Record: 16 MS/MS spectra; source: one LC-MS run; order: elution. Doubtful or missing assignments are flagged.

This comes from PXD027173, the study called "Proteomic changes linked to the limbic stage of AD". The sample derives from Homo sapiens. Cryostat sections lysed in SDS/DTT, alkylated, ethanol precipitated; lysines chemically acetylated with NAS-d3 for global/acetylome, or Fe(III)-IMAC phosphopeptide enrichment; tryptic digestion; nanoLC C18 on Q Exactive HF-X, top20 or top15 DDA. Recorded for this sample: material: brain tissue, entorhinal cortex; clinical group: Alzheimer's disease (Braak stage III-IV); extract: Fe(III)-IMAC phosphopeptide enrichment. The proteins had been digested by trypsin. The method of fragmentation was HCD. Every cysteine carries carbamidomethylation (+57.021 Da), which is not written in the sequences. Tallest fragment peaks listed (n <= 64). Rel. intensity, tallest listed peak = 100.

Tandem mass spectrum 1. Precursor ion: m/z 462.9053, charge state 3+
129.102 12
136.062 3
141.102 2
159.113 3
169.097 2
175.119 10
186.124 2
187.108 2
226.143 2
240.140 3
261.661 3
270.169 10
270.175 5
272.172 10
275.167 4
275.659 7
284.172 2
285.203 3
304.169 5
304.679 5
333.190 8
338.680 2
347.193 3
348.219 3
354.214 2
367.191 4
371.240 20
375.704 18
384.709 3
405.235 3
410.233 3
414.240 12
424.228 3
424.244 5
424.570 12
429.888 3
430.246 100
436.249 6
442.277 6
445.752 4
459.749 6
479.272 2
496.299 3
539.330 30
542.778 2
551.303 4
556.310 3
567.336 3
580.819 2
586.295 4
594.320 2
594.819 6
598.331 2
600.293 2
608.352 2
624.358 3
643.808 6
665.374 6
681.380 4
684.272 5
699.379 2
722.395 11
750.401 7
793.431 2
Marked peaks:
- 175.119: y1
- 371.240: y3
- 186.124: y3++
- 442.277: y4
- 539.330: y5
- 270.169: y5++
- 285.203: b2
- 496.299: b4
- 567.336: b5
- 284.172: b5++
- 624.358: b6
- 681.380: b7
- 354.214: y3-NH3
- 608.352: y6-H3PO4
- 304.679: y6-H3PO4++
- 665.374: y7-H3PO4
- 333.190: y7-H3PO4++
- 722.395: y8-H3PO4
- 793.431: y9-H3PO4
- 479.272: b4-NH3
- 240.140: b4-NH3++
- 275.167: b5-H2O++
- 275.659: b5-NH3++
- 304.169: b6-NH3++
- 750.401: b8-H3PO4
- 375.704: b8-H3PO4++
- 424.228: b9-H3PO4++
- 459.749: b10-H3PO4++
- 430.246: parent-H3PO4+++
- 141.102: internal-PA-CO
- 169.097: internal-PA
Assignment: RKPNAGGS[Phospho]PAPVR
Chance of being right: 98%

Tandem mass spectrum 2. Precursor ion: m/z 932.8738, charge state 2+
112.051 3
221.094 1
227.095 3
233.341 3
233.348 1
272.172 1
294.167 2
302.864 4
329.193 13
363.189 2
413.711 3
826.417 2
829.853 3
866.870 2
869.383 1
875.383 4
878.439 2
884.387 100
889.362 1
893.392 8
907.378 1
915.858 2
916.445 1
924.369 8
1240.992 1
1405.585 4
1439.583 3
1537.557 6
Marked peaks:
- 272.172: y2
- 329.193: y3
- 294.167: b2
- 889.362: y9-NH3
- 363.189: b3-H3PO4
- 924.369: parent-NH3++
Assignment: HRS[Phospho]PSGAGEGASCSDGPR
Chance of being right: 45%
Alternative assignments: another sequence or form (confidence 55%)

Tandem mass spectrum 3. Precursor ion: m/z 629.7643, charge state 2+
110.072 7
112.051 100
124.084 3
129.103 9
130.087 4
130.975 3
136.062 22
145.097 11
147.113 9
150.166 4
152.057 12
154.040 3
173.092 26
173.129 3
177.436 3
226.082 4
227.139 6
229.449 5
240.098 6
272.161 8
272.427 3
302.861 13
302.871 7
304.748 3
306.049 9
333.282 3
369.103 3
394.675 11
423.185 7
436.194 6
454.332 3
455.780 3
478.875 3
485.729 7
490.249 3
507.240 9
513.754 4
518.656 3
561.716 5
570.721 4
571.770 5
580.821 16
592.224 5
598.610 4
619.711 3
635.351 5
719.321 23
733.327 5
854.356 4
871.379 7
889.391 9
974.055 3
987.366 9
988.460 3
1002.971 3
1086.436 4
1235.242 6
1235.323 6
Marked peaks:
- 147.113: y1
- 507.240: y5
- 719.321: y7
- 987.366: y9
- 1086.436: y10
- 173.092: b2
- 272.161: b3
- 129.103: y1-H2O
- 130.087: y1-NH3
- 394.675: y8-H3PO4++
- 889.391: y9-H3PO4
- 988.460: y10-H3PO4
- 570.721: y11-NH3++
- 145.097: a2
Assignment: TAVTS[Phospho]PDGSSEK
Chance of being right: 95%

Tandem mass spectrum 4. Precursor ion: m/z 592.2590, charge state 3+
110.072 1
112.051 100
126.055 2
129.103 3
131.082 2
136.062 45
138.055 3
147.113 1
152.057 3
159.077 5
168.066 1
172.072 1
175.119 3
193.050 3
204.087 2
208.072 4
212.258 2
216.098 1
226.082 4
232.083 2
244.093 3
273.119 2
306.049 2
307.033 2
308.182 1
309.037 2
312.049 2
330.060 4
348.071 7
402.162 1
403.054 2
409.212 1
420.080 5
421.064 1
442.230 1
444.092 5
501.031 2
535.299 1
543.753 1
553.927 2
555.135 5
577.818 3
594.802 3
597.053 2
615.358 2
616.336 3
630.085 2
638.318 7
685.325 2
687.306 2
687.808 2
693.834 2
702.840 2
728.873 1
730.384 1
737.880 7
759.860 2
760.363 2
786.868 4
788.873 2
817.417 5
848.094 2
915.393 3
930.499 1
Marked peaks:
- 175.119: y1
- 915.393: y8
- 687.306: y13++
- 159.077: b2
- 273.119: b3
- 402.162: b4
- 615.358: y6-H3PO4
- 308.182: y6-H3PO4++
- 730.384: y7-H3PO4
- 817.417: y8-H3PO4
- 409.212: y8-H3PO4++
- 930.499: y9-H3PO4
- 594.802: y12-H3PO4++
- 638.318: y13-H3PO4++
- 702.840: y14-H3PO4++
- 759.860: y15-H3PO4++
- 131.082: a2
- 687.808: y13++ M+1
- 760.363: y15-H3PO4++ M+1
Assignment: TGNESGSNLSDSGS[Phospho]VKR
Chance of being right: 45%
Alternative assignments: TGNESGSNLSDS[Phospho]GSVKR (confidence 45%)

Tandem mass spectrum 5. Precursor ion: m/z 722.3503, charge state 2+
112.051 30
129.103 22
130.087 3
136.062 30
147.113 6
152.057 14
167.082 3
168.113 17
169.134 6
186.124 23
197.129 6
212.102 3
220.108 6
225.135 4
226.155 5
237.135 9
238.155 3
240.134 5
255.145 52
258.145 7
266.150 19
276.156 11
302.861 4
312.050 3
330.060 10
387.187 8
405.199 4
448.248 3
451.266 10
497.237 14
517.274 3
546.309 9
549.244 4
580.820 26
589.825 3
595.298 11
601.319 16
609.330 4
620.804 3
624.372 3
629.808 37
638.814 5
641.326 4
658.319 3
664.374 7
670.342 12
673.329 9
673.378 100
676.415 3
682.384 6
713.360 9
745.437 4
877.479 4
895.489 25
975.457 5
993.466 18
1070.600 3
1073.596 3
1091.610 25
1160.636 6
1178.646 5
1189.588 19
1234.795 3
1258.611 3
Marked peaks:
- 147.113: y1
- 258.145: b2
- 387.187: b3
- 601.319: b5
- 129.103: y1-H2O
- 130.087: y1-NH3
- 240.134: b2-H2O
- 670.342: b6-H3PO4
Assignment: KEETIS[Phospho]QCLKK
Chance of being right: 90%

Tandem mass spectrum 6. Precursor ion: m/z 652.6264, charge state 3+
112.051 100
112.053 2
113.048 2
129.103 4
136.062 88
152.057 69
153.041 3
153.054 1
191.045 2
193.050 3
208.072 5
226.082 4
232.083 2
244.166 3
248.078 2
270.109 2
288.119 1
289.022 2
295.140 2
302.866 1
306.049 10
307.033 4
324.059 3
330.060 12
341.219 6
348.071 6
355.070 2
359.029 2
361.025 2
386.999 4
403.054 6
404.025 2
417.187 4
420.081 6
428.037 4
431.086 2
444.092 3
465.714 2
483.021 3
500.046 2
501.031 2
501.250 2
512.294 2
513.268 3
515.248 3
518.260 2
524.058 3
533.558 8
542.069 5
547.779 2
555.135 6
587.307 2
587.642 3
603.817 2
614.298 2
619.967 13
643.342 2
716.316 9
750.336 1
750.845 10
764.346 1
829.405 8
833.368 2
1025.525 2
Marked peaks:
- 244.166: y2
- 341.219: y3
- 643.342: y7
- 829.405: y9
- 1025.525: y11
- 513.268: y11++
- 764.346: b7
- 129.103: y1-H2O
- 547.779: y12-H3PO4++
- 512.294: b5-H3PO4
- 833.368: b8-H3PO4
- 417.187: b8-H3PO4++
- 465.714: b9-H3PO4++
- 515.248: b10-H3PO4++
- 619.967: parent-H3PO4+++
Assignment: AKSRS[Phospho]PGS[Phospho]PVGEGTGSPPK
Chance of being right: 70%
Alternative assignments: AKS[Phospho]RSPGS[Phospho]PVGEGTGSPPK (confidence 20%)

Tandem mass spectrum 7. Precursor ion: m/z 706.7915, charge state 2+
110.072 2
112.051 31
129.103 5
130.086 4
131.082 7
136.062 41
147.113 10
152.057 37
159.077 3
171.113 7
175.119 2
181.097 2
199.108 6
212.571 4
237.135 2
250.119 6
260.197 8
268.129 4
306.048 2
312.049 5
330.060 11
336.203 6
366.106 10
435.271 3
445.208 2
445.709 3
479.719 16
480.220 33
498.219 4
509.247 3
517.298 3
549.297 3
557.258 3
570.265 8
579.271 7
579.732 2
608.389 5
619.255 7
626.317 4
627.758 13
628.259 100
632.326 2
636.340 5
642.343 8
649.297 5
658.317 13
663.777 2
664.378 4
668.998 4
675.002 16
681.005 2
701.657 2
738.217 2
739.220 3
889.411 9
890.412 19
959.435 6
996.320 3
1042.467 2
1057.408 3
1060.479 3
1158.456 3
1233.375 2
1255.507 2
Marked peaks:
- 147.113: y1
- 260.197: y2
- 517.298: y4
- 632.326: y5
- 889.411: y7
- 445.208: y7++
- 627.758: y10++
- 159.077: b2
- 129.103: y1-H2O
- 130.086: y1-NH3
- 479.719: y8-H3PO4++
- 131.082: a2
Assignment: SAPTS[Phospho]PCDQEIK
Chance of being right: 95%

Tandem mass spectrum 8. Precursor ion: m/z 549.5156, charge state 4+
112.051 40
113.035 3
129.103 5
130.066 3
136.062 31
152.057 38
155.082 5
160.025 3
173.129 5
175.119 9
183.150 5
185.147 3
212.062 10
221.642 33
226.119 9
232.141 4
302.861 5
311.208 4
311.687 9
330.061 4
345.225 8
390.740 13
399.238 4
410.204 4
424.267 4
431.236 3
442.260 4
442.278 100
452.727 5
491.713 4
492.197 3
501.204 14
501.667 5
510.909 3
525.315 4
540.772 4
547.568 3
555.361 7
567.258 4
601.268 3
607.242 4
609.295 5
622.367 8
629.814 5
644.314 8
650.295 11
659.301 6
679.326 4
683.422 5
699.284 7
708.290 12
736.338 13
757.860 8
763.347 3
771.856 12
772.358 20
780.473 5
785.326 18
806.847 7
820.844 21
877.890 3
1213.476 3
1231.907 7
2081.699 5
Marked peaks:
- 175.119: y1
- 232.141: y2
- 345.225: y3
- 442.278: y4
- 221.642: y4++
- 555.361: y5
- 683.422: y7
- 780.473: y8
- 390.740: y8++
- 708.290: b14++
- 785.326: b16++
- 820.844: b17++
- 547.568: b17+++
- 424.267: y4-H2O
- 1213.476: b12-H2O
- 567.258: b12-H3PO4++
- 607.242: b12-H2O++
- 659.301: b14-H3PO4++
- 699.284: b14-H2O++
- 736.338: b16-H3PO4++
- 771.856: b17-H3PO4++
- 155.082: internal-PG
- 226.119: internal-PGA
- 410.204: internal-PSPGA
- 772.358: b17-H3PO4++ M+1
Assignment: DAS[Phospho]PGRGSHGQTPSPGALPLGR
Chance of being right: 60%
Alternative assignments: DASPGRGSHGQT[Phospho]PSPGALPLGR (confidence 15%); DASPGRGS[Phospho]HGQTPSPGALPLGR (confidence 15%)

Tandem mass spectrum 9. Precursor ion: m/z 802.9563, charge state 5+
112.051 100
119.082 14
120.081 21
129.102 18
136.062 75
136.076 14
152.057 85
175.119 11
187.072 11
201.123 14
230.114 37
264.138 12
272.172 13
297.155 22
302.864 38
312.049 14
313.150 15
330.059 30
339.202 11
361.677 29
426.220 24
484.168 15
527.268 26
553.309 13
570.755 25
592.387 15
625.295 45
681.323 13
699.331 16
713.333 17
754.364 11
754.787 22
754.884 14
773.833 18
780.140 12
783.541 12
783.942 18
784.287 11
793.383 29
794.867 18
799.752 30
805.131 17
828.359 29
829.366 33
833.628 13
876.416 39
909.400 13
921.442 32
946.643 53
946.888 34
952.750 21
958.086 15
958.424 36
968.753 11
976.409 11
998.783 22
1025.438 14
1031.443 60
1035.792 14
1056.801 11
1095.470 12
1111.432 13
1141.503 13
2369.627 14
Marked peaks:
- 175.119: y1
- 426.220: y4
- 527.268: y5
- 264.138: y5++
- 713.333: y7
- 828.359: y8
- 570.755: y11++
- 625.295: b7
- 793.383: b9
- 921.442: b10
- 1025.438: y10-H2O
- 1095.470: y21-H2O++
- 297.155: internal-QPA
- 313.150: internal-PSQ
- 120.081: Imm-F
- 136.076: Imm-Y
Assignment: VPGGGEQPAQPNGWQYHS[Phospho]PSRPGSTAFPSQDGETGGHR
Chance of being right: 60%
Alternative assignments: VPGGGEQPAQPNGWQYHSPS[Phospho]RPGSTAFPSQDGETGGHR (confidence 10%); VPGGGEQPAQPNGWQYHSPSRPGS[Phospho]TAFPSQDGETGGHR (confidence 10%); VPGGGEQPAQPNGWQYHSPSRPGST[Phospho]AFPSQDGETGGHR (confidence 5%); another sequence or form (confidence 15%)

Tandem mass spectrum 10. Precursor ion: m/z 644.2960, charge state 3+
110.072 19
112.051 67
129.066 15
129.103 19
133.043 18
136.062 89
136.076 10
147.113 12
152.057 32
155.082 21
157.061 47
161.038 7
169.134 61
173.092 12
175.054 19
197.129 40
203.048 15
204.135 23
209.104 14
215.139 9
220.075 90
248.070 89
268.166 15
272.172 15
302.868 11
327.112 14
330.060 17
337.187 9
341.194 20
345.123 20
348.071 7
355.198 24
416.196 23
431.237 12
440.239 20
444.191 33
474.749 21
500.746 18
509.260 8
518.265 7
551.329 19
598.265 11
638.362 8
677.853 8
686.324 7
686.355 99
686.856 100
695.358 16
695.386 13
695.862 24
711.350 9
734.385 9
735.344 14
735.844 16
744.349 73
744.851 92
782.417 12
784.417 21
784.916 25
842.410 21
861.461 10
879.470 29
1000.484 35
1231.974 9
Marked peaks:
- 147.113: y1
- 204.135: y2
- 341.194: y3
- 551.329: y5
- 638.362: y6
- 695.386: y7
- 782.417: y8
- 879.470: y9
- 440.239: y9++
- 744.349: y15++
- 842.410: y17++
- 248.070: b2
- 345.123: b3
- 444.191: b4
- 598.265: b6
- 711.350: b7
- 129.103: y1-H2O
- 861.461: y9-H2O
- 431.237: y9-H2O++
- 474.749: y10-H3PO4++
- 518.265: y11-H3PO4++
- 695.358: y15-H3PO4++
- 735.344: y15-H2O++
- 327.112: b3-H2O
- 133.043: a1
- 220.075: a2
- 416.196: a4
- 268.166: internal-PGL
- 355.198: internal-PGLS
- 110.072: Imm-H
- 695.862: y15-H3PO4++ M+1
- 735.844: y15-H2O++ M+1
- 744.851: y15++ M+1
Assignment: CSPVPGLSSS[Phospho]PSGSPLHGK
Chance of being right: 95%

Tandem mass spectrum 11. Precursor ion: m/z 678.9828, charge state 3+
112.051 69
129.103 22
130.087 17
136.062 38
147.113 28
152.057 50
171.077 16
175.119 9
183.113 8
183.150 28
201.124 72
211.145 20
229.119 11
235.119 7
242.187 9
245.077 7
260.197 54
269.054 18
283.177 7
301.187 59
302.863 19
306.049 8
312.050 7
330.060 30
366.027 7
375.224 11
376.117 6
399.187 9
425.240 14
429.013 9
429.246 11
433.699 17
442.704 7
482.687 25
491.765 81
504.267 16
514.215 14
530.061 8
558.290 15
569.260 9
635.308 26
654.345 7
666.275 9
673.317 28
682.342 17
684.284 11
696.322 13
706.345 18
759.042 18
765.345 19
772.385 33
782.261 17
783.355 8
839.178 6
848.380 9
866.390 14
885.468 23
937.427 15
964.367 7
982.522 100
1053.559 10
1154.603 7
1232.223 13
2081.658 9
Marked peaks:
- 147.113: y1
- 301.187: y3
- 429.246: y5
- 558.290: y6
- 673.317: y7
- 772.385: y8
- 885.468: y9
- 982.522: y10
- 491.765: y10++
- 1053.559: y11
- 1154.603: y12
- 269.054: b2
- 782.261: b7
- 129.103: y1-H2O
- 130.087: y1-NH3
- 283.177: y3-H2O
- 171.077: b2-H3PO4
- 569.260: b6-H3PO4
- 684.284: b7-H3PO4
- 783.355: b8-H3PO4
- 964.367: b9-H2O
- 399.187: internal-PTAE
- 425.240: internal-PLVD
- 514.215: internal-PTAED
Assignment: ST[Phospho]PTAEDVTAPLVDEGAPGK
Chance of being right: 65%
Alternative assignments: S[Phospho]TPTAEDVTAPLVDEGAPGK (confidence 30%)

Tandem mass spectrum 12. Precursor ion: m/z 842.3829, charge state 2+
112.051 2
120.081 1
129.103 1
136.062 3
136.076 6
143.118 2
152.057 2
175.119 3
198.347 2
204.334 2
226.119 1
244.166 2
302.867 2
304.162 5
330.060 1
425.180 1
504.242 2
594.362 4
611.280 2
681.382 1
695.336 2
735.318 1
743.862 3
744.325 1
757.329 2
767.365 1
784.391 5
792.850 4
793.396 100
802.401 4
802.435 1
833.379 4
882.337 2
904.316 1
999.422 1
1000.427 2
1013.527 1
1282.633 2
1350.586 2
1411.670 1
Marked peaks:
- 175.119: y1
- 304.162: y2
- 1350.586: y11
- 757.329: y12++
- 1282.633: b12-H3PO4
- 1411.670: b13-H3PO4
- 143.118: a2
- 793.396: parent-H3PO4++
- 833.379: parent-H2O++
- 136.076: Imm-Y
Assignment: GIYS[Phospho]CIHGVAIEER
Chance of being right: 90%

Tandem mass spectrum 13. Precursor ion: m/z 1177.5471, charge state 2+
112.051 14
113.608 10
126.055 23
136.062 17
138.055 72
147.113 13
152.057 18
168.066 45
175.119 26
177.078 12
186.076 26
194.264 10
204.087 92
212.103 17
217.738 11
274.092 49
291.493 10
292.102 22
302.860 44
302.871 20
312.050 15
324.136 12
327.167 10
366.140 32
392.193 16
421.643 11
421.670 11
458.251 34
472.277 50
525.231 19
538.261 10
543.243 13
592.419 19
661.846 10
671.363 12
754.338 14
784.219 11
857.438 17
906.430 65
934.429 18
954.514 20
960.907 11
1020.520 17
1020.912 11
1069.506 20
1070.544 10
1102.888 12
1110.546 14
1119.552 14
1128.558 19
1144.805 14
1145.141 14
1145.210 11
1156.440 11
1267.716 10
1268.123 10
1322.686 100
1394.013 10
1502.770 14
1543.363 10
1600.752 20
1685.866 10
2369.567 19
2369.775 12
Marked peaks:
- 175.119: y1
- 458.251: y3
- 671.363: y6
- 954.514: y9
- 1322.686: y13
- 661.846: y13++
- 1600.752: y15
- 906.430: y17++
- 1069.506: y21++
- 543.243: b6
- 754.338: b8
- 1502.770: y15-H3PO4
- 857.438: y17-H3PO4++
- 1020.520: y21-H3PO4++
- 525.231: b6-H2O
- 934.429: b10-H3PO4
- 327.167: internal-PAGT
- 538.261: internal-PAGTPN
Assignment: ESPAGTPNPT[Phospho]PPSSPSVGGVPWR
Chance of being right: 90%

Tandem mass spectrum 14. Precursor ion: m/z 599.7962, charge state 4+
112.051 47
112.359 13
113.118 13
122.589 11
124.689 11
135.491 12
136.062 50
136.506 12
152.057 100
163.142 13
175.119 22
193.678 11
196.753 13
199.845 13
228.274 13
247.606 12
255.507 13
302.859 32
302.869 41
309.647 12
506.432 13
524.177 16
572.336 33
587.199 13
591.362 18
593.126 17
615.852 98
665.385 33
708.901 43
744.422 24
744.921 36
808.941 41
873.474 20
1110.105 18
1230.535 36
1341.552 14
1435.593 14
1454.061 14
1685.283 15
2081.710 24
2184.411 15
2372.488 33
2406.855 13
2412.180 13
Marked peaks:
- 175.119: y1
- 591.362: y5
- 572.336: y10++
- 615.852: y11++
- 665.385: y12++
- 708.901: y13++
- 744.422: y14++
- 808.941: y15++
- 524.177: b5
- 744.921: y14++ M+1
Assignment: TSS[Phospho]PAQGAEASVSALRPDLGFVR
Chance of being right: 50%
Alternative assignments: TS[Phospho]SPAQGAEASVSALRPDLGFVR (confidence 25%); T[Phospho]SSPAQGAEASVSALRPDLGFVR (confidence 15%)

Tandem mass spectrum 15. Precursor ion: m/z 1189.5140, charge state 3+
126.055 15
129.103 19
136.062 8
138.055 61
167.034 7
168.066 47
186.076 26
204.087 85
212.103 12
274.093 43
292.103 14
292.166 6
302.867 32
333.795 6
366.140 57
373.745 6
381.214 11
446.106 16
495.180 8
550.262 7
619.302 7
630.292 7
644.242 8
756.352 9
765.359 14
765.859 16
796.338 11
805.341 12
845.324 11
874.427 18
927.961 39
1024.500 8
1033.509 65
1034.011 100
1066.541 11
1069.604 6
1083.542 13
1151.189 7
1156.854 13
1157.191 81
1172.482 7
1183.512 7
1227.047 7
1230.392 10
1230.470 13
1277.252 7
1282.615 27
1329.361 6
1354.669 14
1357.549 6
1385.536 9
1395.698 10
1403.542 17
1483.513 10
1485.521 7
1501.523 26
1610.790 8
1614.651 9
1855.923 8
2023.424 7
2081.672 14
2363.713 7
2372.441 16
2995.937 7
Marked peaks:
- 1066.541: y8
- 1282.615: y10
- 1395.698: y11
- 1610.790: y13
- 927.961: y15++
- 1033.509: y17++
- 1501.523: b13
- 129.103: y1-H2O
- 1024.500: y17-H2O++
- 1403.542: b13-H3PO4
- 1483.513: b13-H2O
- 1614.651: b15-H3PO4
- 1156.854: parent-H3PO4+++
- 1183.512: parent-H2O+++
- 1034.011: y17++ M+1
Assignment: GDEDT[Phospho]KDDSEETVPNPFSQLTDQELEEYKK
Chance of being right: 30%
Alternative assignments: GDEDTKDDS[Phospho]EETVPNPFSQLTDQELEEYKK (confidence 25%); GDEDTKDDSEET[Phospho]VPNPFSQLTDQELEEYKK (confidence 5%); another sequence or form (confidence 40%)

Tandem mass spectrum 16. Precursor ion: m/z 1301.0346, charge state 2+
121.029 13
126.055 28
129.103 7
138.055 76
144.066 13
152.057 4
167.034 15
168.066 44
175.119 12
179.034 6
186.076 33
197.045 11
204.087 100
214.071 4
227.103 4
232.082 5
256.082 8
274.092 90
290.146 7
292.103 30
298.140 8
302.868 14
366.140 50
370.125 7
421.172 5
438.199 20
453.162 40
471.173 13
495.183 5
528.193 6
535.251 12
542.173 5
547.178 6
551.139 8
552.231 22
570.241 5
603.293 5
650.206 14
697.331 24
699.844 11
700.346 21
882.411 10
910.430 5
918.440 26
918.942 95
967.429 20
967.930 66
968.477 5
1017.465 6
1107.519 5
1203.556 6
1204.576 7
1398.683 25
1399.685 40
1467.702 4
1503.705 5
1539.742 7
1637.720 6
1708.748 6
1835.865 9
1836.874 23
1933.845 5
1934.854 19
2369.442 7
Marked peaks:
- 175.119: y1
- 290.146: y2
- 697.331: y5
- 882.411: y7
- 1107.519: y9
- 1204.576: y10
- 1398.683: y12
- 699.844: y12++
- 1933.845: y17
- 967.429: y17++
- 1467.702: y13-H3PO4
- 1835.865: y17-H3PO4
- 918.440: y17-H3PO4++
- 370.125: b3-H3PO4
- 471.173: b4-H3PO4
- 551.139: b4-H2O
- 570.241: b5-H3PO4
- 650.206: b5-H2O
- 1399.685: y12 M+1
Assignment: [Acetyl]-S[Phospho]EETVPEAAS[Phospho]PPPPQGQPYFDR
Chance of being right: 95%